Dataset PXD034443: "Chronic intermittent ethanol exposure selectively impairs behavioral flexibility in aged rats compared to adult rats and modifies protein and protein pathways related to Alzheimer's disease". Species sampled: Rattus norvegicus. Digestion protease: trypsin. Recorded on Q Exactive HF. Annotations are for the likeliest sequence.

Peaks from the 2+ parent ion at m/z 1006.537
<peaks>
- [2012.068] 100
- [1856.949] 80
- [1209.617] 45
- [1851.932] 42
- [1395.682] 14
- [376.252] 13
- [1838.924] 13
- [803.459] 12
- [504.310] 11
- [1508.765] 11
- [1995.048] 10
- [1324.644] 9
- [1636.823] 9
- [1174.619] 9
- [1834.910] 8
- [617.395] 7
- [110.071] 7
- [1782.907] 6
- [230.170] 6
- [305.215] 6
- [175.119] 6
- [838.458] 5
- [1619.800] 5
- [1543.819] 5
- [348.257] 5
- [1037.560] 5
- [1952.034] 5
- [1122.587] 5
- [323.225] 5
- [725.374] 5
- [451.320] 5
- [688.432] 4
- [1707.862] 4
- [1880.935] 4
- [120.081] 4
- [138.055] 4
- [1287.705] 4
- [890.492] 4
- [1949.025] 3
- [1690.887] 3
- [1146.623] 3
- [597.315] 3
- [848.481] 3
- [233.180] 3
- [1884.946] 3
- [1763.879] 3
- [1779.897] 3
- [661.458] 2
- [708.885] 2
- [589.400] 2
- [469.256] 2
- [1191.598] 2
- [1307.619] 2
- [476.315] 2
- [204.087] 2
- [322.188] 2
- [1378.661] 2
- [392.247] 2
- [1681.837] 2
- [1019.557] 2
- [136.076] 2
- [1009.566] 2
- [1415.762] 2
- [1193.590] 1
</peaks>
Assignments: y1 +R 175.119, y2 +F 322.188, y3 +F 469.256, y4 +Q 597.315, y5 +Q 725.374, y6 +L 838.458, y8 +FH 1122.587, y9 +S 1209.617, y10 +D 1324.644, y11 +A 1395.682, y12 +L 1508.765, y13 +Q 1636.823, b1 +[TMTpro]-A 376.252, b2 +Q 504.310, b3 +L 617.395, b4 +A 688.432, b5 +D 803.459, b6 +S 890.492, b7 +F 1037.560, b8 +H 1174.619, b9 +L 1287.705, b10 +Q 1415.762, b11 +Q 1543.819, b12 +F 1690.887, y9-H2O 1191.598, y10-NH3 1307.619, y11-NH3 1378.661, y13-NH3 1619.800, b7-H2O 1019.557, a1 348.257, a2 476.315, a3 589.400, a7 1009.566, a8 1146.623, parent 2012.068, immonium H 110.071, immonium F 120.081, tag ion 305.215
Sequence: [TMTpro]-AQLADSFHLQQFFR, probability 99%
Elemental formula: C87[13C]7H139N23[15N]2O24
Calculated monoisotopic mass: 2011.0600 Da
Explained intensity: 60%
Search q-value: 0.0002
Stretches of unproven order: none